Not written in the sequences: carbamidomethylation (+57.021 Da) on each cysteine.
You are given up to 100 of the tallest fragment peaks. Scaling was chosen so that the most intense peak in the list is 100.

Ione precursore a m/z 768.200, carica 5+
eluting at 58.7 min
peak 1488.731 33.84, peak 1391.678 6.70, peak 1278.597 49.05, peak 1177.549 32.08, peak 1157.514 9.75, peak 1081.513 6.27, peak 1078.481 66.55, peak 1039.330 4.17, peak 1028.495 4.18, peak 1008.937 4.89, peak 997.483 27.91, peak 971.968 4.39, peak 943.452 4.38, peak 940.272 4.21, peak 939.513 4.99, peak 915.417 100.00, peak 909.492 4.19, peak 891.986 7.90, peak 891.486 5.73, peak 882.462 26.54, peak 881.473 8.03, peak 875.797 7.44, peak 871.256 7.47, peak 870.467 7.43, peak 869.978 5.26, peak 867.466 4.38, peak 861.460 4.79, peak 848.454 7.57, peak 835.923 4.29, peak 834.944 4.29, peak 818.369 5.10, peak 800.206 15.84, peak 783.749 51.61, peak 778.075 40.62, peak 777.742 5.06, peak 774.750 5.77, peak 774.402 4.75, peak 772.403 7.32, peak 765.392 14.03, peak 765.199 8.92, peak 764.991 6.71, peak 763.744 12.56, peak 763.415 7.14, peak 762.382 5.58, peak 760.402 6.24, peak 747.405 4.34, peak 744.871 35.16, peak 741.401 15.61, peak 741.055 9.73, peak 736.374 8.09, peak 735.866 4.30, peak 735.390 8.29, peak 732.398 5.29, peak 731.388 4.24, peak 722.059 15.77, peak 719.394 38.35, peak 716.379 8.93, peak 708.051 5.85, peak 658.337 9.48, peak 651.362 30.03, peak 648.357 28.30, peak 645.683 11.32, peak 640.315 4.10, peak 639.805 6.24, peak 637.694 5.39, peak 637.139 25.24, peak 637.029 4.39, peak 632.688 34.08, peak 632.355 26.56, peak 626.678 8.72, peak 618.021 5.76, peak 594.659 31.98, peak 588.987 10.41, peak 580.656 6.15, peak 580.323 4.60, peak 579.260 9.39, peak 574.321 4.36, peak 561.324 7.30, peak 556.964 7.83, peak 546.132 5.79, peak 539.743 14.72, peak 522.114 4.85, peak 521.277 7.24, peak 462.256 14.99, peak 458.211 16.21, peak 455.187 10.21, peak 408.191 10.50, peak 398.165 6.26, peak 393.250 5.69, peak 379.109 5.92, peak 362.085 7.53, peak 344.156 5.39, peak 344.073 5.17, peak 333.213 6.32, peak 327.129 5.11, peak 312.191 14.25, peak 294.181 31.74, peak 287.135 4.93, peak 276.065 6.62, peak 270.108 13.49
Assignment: [Carbamyl]-RRRGETRQWQTAVIIGPDGQPLTVYPCHICTK
Confidence in the match: firm, 99%
Not ruled out: none found
Mods: carbamylation on the N-terminus
Formula: C165H266N54O48S2
Intensity explained: 54%
Protein: Zinc finger protein 711 (ZNF711, Q9Y462)
Taxon: Homo sapiens
Observed mass: 3835.964 Da
Residues whose order the peaks leave open: R1-V13, P17-D18, C30-K32
Assigned peaks: 270.108 is int GPD, 294.181 is int PLT-H2O, 312.191 is int PLT, 327.129 is int GPDG, 398.165 is int PDGQ, 408.191 is y3, 458.211 is y7++, 521.277 is y4, 539.743 is y8++, 556.964 is b13+++, 574.321 is int PLTVY, 594.659 is b14+++, 632.355 is b15+++, 632.688 is b15+++ isotope, 639.805 is y10++, 651.362 is b16+++, 658.337 is y5, 722.059 is b18+++, 735.866 is y12-H2O++, 741.055 is b19+++, 744.871 is y12++, 783.749 is b20+++, 818.369 is y6, 834.944 is b13++, 891.486 is b14++, 891.986 is b14++ isotope, 915.417 is y7, 939.513 is b15-NH3++, 943.452 is y16++, 971.968 is y17++, 1028.495 is y18++, 1078.481 is y8, 1177.549 is y9, 1278.597 is y10, 1391.678 is y11, 1488.731 is y12

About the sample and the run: The biological source of the sample is Homo sapiens. Recorded for this sample: strain: U2OS; treatment: hydroxyurea; time: 24 h; extract: His10-SUMO-2 conjugate purification (denaturing). The protease used was trypsin. Fragmentation by HCD.